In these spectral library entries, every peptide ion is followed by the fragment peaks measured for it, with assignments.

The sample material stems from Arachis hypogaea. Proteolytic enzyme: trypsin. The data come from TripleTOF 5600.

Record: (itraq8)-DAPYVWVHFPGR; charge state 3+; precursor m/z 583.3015
110.072=31 (immonium H)
130.065=12
132.080=8
136.076=19 (immonium Y)
138.036=7
143.104=13
145.102=12
147.107=6
158.094=7 (y1-NH3)
159.091=59 (immonium W)
172.108=7
175.120=21 (y1)
183.150=6
201.182=30
203.184=9
219.192=17
221.197=7
223.108=10
233.131=13 (internal-PY-CO)
237.133=9 (internal-VH)
257.140=22 (internal-HF-CO)
261.124=6 (internal-PY)
269.162=10
285.135=18 (internal-HF)
305.209=9 (cleaved tag)
312.169=23 (y3-NH3)
322.237=6
329.194=39 (y3)
376.244=14
384.205=6 (internal-VHF)
420.237=100 (b1)
423.218=13 (internal-WVH)
451.316=26
463.277=14 (a2)
476.260=43 (y4)
476.281=9
491.274=96 (b2)
504.307=12
587.335=7
588.330=11 (b3)
605.321=6
605.356=10
613.313=34
613.320=9 (y5)
613.338=23
614.376=11
653.370=10
706.360=8
711.438=7
712.387=23 (y6)
723.386=14 (a4)
724.408=8
751.353=8
751.387=45 (b4)
751.416=17
752.374=7
822.460=7 (a5)
850.426=8
850.462=30 (b5)
850.497=9
898.464=33 (y7)
898.500=10
933.493=8
1032.551=6
Confidence: 99%